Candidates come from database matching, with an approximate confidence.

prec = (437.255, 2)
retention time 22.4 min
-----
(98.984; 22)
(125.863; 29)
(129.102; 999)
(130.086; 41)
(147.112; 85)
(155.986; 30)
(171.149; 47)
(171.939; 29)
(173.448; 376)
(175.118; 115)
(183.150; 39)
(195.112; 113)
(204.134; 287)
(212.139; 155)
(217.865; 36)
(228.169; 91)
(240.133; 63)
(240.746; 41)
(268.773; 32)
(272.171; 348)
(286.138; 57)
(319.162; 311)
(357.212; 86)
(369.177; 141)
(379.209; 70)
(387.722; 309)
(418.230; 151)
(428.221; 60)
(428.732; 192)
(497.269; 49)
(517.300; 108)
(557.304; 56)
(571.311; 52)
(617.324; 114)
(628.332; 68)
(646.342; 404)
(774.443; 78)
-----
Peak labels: y1 147.112, y2 204.134, y3 319.162, y4 418.230, y5 517.300, y6 646.342, y7 774.443, y7++ 387.722, b2 228.169, b3 357.212, y1-H2O 129.102, y1-NH3 130.086, y6-H2O 628.332, y7-NH3++ 379.209
Possible identities: {"VKEVVDGK": "very strong, 99%"}
PTMs: none
Monoisotopic mass: 872.4967 Da
Explained intensity: 58%
Bond coverage: 7 of 7
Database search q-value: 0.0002
Precursor neutral mass: 872.495 Da

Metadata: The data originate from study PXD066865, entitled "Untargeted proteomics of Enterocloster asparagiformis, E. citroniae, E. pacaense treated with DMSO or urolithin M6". Study of urolithin metabolism by gut Enterocloster species. Cultures of E. asparagiformis, E. citroniae and E. pacaense were treated with urolithin M6 or DMSO vehicle, and untargeted proteomics was used to find proteins induced by the urolithin, leading to a 10-hydroxy urolithin dehydroxylase operon (uxd). Sample details: material: cell lysate; treatment: vehicle (DMSO); time: 4 h. Digested with trypsin. Acquisition was done on Orbitrap Fusion.